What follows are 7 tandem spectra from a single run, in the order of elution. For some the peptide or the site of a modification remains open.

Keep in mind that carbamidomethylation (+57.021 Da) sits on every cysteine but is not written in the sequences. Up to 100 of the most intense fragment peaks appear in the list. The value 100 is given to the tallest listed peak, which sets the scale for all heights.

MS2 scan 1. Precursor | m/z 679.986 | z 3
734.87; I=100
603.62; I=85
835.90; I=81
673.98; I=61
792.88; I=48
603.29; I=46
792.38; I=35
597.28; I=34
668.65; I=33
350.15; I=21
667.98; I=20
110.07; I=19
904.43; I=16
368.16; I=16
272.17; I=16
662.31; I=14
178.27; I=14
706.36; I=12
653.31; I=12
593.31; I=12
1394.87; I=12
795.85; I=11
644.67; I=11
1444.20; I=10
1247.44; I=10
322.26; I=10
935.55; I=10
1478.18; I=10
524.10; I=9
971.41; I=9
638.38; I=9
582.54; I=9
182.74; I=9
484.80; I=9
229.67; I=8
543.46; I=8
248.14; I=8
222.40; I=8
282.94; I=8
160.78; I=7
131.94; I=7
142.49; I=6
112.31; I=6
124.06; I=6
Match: ETHSDGPEQCELVQRPR
Reliability: probable, 90%
Matched intensity: 64%; Bond coverage: 7 of 16; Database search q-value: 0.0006
Peak annotations: 110.07 is H immonium, 272.17 is y2, 350.15 is b3-H2O, 368.16 is b3, 593.31 is y9++, 603.29 is y15+++, 603.62 is y15+++ M+1, 638.38 is y5-NH3, 673.98 is prec-H2O+++, 706.36 is y11++, 734.87 is y12++, 792.38 is y13++, 792.88 is y13++ M+1, 835.90 is y14++, 904.43 is y15++

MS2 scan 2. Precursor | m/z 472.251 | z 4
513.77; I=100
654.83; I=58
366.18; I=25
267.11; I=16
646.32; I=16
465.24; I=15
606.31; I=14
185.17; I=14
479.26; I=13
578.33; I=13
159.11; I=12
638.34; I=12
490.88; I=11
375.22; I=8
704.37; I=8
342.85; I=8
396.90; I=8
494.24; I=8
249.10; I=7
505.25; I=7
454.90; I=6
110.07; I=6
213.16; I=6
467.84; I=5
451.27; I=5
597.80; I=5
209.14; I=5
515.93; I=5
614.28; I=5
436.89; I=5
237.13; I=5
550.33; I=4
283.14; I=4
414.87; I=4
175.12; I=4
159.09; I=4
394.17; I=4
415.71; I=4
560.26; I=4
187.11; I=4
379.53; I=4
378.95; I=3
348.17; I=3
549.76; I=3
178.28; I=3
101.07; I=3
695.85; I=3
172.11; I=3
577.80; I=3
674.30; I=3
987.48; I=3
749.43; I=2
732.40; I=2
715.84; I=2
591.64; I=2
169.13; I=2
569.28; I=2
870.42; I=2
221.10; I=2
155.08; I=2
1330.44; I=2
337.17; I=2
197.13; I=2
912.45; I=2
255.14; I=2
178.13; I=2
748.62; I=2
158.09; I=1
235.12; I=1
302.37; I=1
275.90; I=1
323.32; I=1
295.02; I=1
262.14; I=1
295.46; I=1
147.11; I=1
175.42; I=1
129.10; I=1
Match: LVEHVPGQPVRNPQCR
Reliability: confident, 99%
Matched intensity: 73%; Bond coverage: 12 of 15; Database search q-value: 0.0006
Peak annotations: 101.07 is Q immonium, 110.07 is H immonium, 155.08 is int PG, 158.09 is y1-NH3, 169.13 is int VP-CO, 175.12 is y1, 185.17 is a2, 197.13 is int VP, 209.14 is int HV-CO, 213.16 is b2, 237.13 is int HV, 249.10 is int EH-H2O, 267.11 is int EH, 283.14 is int PGQ, 342.85 is y8+++, 348.17 is int VEH-H2O, 366.18 is int VEH, 415.71 is y6++, 436.89 is y11+++, 451.27 is a4, 465.24 is y7++, 479.26 is b4, 505.25 is y8-NH3++, 513.77 is y8++, 550.33 is a5, 560.26 is y4, 569.28 is y9-NH3++, 577.80 is y9++, 578.33 is b5, 591.64 is y15+++, 597.80 is y10-NH3++, 606.31 is y10++, 646.32 is y11-NH3++, 654.83 is y11++, 674.30 is y5, 695.85 is y12-NH3++, 704.37 is y12++, 732.40 is b7, 912.45 is y7-NH3

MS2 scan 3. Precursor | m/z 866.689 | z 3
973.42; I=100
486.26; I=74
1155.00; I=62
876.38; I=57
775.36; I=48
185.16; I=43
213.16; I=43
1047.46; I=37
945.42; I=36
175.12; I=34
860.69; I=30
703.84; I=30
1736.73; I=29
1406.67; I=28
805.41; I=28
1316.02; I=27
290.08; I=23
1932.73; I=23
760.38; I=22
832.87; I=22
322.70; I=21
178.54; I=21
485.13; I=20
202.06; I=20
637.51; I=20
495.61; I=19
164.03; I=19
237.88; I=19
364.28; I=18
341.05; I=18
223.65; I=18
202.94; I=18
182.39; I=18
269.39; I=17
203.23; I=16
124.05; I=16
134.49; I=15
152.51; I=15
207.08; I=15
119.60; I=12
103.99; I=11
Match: ECSEFGHSDTCWMPGQSSPSRR
Reliability: probable, 90%
Matched intensity: 39%; Bond coverage: 7 of 21; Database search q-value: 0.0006
Peak annotations: 175.12 is y1, 290.08 is b2, 486.26 is y9++, 775.36 is y13++, 832.87 is y14++, 860.69 is prec-H2O+++, 876.38 is y15++, 973.42 is y17++, 1155.00 is y20++

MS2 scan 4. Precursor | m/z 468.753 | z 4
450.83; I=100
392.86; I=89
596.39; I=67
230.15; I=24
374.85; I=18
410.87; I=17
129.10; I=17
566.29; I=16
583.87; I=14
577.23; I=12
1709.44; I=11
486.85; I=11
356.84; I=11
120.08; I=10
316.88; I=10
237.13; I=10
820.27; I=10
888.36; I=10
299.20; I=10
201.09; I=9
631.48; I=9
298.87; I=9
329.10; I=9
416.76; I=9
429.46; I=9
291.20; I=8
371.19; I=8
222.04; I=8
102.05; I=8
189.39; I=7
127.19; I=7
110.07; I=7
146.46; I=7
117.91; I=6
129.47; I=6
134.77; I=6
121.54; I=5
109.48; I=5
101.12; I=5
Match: AEDNFEDIITKPPVRK
Reliability: probable, 90%
Matched intensity: 22%; Bond coverage: 4 of 15; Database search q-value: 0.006
Peak annotations: 102.05 is E immonium, 120.08 is F immonium, 129.10 is y1-H2O, 201.09 is b2, 577.23 is b5, 583.87 is y10++, 596.39 is y5

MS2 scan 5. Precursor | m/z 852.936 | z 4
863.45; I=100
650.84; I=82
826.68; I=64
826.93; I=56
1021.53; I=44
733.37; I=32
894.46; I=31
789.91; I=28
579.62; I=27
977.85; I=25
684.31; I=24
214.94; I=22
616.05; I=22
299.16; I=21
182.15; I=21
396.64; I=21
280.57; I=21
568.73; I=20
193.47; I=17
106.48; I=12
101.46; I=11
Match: none found

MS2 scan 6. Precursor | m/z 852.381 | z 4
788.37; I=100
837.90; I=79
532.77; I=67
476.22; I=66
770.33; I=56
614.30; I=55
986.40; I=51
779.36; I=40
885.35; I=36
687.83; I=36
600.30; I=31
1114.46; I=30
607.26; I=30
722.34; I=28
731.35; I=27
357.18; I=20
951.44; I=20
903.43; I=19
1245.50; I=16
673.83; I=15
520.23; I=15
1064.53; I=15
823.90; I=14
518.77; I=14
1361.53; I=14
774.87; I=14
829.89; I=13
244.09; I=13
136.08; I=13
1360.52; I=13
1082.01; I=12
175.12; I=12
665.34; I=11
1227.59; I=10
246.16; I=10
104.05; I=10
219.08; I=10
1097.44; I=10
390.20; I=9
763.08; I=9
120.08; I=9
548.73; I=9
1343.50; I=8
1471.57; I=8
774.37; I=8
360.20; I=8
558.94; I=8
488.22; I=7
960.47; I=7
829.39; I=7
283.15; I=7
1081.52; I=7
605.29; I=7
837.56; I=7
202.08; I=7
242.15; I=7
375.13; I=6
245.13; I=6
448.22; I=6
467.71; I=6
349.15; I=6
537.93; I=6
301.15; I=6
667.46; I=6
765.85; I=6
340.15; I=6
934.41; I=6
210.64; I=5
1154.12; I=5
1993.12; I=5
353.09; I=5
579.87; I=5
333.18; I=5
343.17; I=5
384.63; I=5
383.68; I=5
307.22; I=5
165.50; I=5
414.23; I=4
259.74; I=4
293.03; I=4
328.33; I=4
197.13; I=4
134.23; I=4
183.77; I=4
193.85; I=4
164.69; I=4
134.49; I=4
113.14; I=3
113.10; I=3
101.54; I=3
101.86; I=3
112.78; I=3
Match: RVSQGHNGDLYFSNVMLQDMQTDYSCNAR
Reliability: confident, 99%
Matched intensity: 81%; Bond coverage: 21 of 28; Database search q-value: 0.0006
Peak annotations: 104.05 is M immonium, 120.08 is b2-NH3++, 136.08 is Y immonium, 175.12 is y1, 202.08 is int SN, 242.15 is int LQ, 244.09 is int QD, 245.13 is int ML, 246.16 is y2, 301.15 is int SNV, 333.18 is b6++, 343.17 is y3-NH3, 349.15 is int FSN, 357.18 is int LQD, 360.20 is y3, 375.13 is int QDM, 390.20 is b7++, 448.22 is int FSNV, 467.71 is b9-NH3++, 476.22 is b9++, 488.22 is int MLQD, 520.23 is y4, 532.77 is b10++, 548.73 is y9-H2O++, 558.94 is b15+++, 605.29 is b11-H2O++, 607.26 is y5, 614.30 is b11++, 665.34 is b6, 687.83 is b12++, 722.34 is b13-H2O++, 731.35 is b13++, 770.33 is y6, 779.36 is b14-H2O++, 788.37 is b14++, 829.39 is b15-NH3++, 829.89 is b15-NH3++ M+1, 837.90 is b15++, 885.35 is y7, 903.43 is b16++, 934.41 is b9-NH3, 951.44 is b9, 986.40 is y8, 1064.53 is b10, 1081.52 is b19++, 1082.01 is b19++ M+1, 1097.44 is y9-NH3, 1114.46 is y9, 1227.59 is b11, 1245.50 is y10, 1343.50 is y11-NH3, 1360.52 is y11, 1361.53 is y11 M+1, 1471.57 is y12-NH3

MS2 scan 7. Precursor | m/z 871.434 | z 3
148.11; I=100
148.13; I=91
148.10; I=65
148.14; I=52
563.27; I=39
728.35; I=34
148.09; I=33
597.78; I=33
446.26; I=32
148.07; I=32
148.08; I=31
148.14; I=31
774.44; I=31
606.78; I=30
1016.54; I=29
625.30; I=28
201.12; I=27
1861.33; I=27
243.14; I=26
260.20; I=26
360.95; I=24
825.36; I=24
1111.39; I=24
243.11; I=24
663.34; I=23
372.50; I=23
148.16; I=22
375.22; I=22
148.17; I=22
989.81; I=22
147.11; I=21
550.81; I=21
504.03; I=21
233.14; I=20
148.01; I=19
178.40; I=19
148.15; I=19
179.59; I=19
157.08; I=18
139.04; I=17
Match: KHELEMDLESLEAANQSLQADLK
Reliability: probable, 90%
Matched intensity: 22%; Bond coverage: 8 of 22; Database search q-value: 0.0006
Peak annotations: 147.11 is y1, 260.20 is y2, 375.22 is y3, 446.26 is y4, 563.27 is b9++, 597.78 is b10-H2O++, 606.78 is b10++, 774.44 is y7, 1016.54 is y9

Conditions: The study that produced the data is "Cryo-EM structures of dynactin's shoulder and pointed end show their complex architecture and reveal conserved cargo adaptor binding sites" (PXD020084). This sample is of Homo sapiens origin. Sample conditions: run type: fraction series; material: purified dynactin complex from brain; treatment: BS3 crosslinking; dose: 1.5 mM BS3; time: 2 hours crosslinking at 4 °C; extract: strong cation exchange crosslink enrichment; fraction: SCX fractions 20-21. Digested with trypsin. Note that the instrument was Orbitrap Fusion Lumos.